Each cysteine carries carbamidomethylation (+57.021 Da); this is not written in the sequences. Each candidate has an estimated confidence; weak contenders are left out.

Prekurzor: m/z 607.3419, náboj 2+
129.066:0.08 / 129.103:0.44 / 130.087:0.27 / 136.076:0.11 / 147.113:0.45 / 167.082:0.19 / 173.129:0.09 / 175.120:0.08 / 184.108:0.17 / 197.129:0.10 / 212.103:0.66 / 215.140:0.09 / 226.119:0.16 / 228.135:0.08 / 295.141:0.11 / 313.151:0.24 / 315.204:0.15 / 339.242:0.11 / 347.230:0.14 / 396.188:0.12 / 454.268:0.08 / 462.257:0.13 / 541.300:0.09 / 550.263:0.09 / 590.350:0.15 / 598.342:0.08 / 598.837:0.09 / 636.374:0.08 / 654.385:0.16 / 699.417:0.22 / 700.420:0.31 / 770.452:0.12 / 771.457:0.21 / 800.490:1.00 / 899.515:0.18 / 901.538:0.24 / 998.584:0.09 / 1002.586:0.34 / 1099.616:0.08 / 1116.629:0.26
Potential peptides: {"PNTTPLKDSIK": 0.99}
Mods: none | Monoisotopic mass: 1212.6714 Da | Backbone bonds with an ion: 8 of 10 | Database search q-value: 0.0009 | Neutral mass: 1212.669 Da | Residues the ladder does not order: P5-L6, S9-I10
Annotation:
m/z 147.113: y1
m/z 347.230: y3
m/z 462.257: y4
m/z 590.350: y5
m/z 800.490: y7
m/z 901.538: y8
m/z 1002.586: y9
m/z 1116.629: y10
m/z 212.103: b2
m/z 313.151: b3
m/z 129.103: y1-H2O
m/z 130.087: y1-NH3
m/z 295.141: b3-H2O
m/z 396.188: b4-H2O
m/z 184.108: a2
m/z 598.342: parent-H2O^2
m/z 598.837: parent-NH3^2
m/z 339.242: int(PLK)
m/z 454.268: int(PLKD)
m/z 541.300: int(PLKDS)
m/z 654.385: int(PLKDSI)

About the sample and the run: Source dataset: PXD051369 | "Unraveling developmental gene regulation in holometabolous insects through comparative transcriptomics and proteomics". organism=Bombyx mori. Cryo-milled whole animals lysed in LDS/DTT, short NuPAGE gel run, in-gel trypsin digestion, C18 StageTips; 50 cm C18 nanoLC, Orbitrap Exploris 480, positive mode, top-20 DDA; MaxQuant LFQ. Sample conditions: material: whole animal; time: pupa, day 3 post-pupation; stage: pupa. The digesting enzyme was trypsin. The mass spectrometer used was Orbitrap Exploris 480, with HCD as the fragmentation method.